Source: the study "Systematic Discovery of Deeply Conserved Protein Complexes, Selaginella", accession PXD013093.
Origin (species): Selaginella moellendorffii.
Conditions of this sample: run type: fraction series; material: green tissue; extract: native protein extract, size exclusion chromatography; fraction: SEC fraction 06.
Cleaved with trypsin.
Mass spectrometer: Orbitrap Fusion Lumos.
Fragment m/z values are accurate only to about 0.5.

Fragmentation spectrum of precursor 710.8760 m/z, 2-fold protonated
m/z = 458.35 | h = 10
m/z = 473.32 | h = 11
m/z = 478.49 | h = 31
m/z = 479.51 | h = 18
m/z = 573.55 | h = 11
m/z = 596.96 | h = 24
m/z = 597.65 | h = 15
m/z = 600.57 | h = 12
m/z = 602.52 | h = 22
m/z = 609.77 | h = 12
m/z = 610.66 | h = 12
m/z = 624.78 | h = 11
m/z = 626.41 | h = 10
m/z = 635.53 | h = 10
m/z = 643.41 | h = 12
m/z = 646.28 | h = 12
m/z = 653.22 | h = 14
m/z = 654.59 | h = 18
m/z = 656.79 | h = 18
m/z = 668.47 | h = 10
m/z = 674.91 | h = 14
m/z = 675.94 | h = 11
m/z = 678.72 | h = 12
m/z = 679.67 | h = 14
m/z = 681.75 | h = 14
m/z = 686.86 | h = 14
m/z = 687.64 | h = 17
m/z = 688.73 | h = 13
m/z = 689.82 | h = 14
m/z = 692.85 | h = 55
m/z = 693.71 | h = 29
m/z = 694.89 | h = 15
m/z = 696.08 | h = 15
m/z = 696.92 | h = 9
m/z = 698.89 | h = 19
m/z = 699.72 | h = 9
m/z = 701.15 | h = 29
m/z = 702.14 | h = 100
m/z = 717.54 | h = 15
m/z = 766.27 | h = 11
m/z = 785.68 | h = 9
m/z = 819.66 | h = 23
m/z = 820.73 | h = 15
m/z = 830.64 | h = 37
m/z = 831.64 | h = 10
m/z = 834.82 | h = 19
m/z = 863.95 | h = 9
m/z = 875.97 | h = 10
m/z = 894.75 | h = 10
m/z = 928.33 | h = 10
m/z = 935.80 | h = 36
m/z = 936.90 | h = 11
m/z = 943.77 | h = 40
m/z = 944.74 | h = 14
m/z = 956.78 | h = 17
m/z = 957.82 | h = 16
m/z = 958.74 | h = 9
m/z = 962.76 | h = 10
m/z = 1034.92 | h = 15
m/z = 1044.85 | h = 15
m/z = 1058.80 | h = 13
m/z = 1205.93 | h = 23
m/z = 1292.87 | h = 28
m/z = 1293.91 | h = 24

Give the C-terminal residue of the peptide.
Arginine (R).

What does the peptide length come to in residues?
It has 12 residues.

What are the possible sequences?
KSFDLLDEIANR (confidence 99%)

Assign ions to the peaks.
b4 478.49
b5-H2O 573.55
y5 602.52
p-H2O^2 702.14
y6 717.54
b7 819.66
b7 M+1 820.73
y7 830.64
y7 M+1 831.64
y8 943.77
y8 M+1 944.74
y9 1058.80
y10 1205.93
y11 1292.87
y11 M+1 1293.91

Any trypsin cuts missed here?
1 left uncut: after K1.

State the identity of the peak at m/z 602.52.
m/z 602.52, ion y5, the last 5 residues (EIANR), charge 1+.